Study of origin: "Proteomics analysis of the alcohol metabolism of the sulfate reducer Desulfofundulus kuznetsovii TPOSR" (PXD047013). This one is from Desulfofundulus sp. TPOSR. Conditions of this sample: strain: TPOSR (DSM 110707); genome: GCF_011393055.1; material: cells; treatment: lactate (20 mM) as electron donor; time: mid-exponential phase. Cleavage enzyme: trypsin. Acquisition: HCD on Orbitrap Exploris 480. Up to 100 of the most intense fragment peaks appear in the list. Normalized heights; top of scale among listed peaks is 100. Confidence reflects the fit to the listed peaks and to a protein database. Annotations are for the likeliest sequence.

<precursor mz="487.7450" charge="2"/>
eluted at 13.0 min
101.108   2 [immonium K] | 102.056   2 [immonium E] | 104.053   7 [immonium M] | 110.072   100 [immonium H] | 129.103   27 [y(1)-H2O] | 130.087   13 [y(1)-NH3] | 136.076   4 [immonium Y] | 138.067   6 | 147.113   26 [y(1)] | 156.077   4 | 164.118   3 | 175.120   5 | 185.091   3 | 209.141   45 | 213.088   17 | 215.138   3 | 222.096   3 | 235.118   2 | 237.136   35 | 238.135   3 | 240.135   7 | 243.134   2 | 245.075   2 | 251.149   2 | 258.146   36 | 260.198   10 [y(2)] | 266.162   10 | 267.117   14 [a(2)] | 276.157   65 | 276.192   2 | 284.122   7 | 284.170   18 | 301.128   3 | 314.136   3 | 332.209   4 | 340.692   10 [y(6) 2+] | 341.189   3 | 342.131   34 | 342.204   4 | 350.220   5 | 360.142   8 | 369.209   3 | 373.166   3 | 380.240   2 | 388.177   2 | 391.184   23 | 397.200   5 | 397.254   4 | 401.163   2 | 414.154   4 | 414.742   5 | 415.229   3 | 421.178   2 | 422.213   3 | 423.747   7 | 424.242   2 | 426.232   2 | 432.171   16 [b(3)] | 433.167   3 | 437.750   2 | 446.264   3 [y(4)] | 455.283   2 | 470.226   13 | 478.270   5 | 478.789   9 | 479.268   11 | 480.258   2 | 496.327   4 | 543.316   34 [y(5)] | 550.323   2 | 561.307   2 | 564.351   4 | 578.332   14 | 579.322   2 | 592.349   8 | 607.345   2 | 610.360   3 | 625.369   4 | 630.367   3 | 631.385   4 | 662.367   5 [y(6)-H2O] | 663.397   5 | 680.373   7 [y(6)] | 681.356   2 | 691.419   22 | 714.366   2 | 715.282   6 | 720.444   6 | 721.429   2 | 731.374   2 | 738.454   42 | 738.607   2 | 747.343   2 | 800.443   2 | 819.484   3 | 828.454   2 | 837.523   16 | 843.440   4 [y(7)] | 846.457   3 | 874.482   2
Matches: {"MYHPGEIK": 0.99}
PTMs: none; Backbone bonds with an ion: 6 of 7; Order taken from the database: G5-E6